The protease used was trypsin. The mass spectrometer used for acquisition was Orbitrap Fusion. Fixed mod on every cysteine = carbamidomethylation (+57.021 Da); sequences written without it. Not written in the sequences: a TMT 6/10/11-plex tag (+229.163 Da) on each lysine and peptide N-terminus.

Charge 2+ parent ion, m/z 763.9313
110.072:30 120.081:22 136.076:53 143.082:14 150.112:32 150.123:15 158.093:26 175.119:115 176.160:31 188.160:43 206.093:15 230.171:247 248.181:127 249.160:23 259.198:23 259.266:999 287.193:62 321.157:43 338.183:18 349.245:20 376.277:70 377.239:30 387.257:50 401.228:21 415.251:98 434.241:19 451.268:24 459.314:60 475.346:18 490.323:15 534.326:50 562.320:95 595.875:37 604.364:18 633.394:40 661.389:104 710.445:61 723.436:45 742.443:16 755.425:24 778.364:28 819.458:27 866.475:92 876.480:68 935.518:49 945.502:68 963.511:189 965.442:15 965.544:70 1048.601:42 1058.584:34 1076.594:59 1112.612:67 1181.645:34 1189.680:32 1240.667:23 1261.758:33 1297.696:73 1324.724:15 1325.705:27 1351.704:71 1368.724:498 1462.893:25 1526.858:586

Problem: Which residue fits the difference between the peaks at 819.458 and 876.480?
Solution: That is a gap of 57.022, so it matches glycine (G) (residue mass 57.021).

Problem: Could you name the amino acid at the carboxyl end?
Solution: That is arginine (R).

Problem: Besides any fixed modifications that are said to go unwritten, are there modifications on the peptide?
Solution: None.

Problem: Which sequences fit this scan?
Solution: GQFVTGGSILYR
How sure: 0.99

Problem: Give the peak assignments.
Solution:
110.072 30 ?
120.081 22 F immonium
136.076 53 Y immonium
143.082 14 ?
150.112 32 ?
150.123 15 ?
158.093 26 y1-NH3
175.119 115 y1
176.160 31 ?
188.160 43 ?
206.093 15 ?
230.171 247 whole tag
248.181 127 ?
249.160 23 ?
259.198 23 a1
259.266 999 ?
287.193 62 b1
321.157 43 y2-NH3
338.183 18 y2
349.245 20 ?
376.277 70 ?
377.239 30 ?
387.257 50 a2
401.228 21 ?
415.251 98 b2
434.241 19 y3-NH3
451.268 24 y3
459.314 60 ?
475.346 18 ?
490.323 15 ?
534.326 50 a3
562.320 95 b3
595.875 37 ?
604.364 18 ?
633.394 40 a4
661.389 104 b4
710.445 61 ?
723.436 45 ?
742.443 16 ?
755.425 24 precursor-NH3++
778.364 28 ?
819.458 27 b6
866.475 92 y8
876.480 68 b7
935.518 49 a8
945.502 68 b8-H2O
963.511 189 b8
965.442 15 ?
965.544 70 y9
1048.601 42 a9
1058.584 34 b9-H2O
1076.594 59 b9
1112.612 67 y10
1181.645 34 ?
1189.680 32 b10
1240.667 23 y11
1261.758 33 ?
1297.696 73 ?
1324.724 15 ?
1325.705 27 ?
1351.704 71 ?
1368.724 498 ?
1462.893 25 ?
1526.858 586 precursor

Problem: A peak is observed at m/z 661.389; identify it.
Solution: m/z 661.389, ion b4, the first 4 residues (GQFV), charge 1+.

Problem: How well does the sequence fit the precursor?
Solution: Theoretical m/z = 763.9301, thus error = +1.6 ppm.

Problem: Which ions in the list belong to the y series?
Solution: y1, y2, y3, y8, y9, y10 and y11.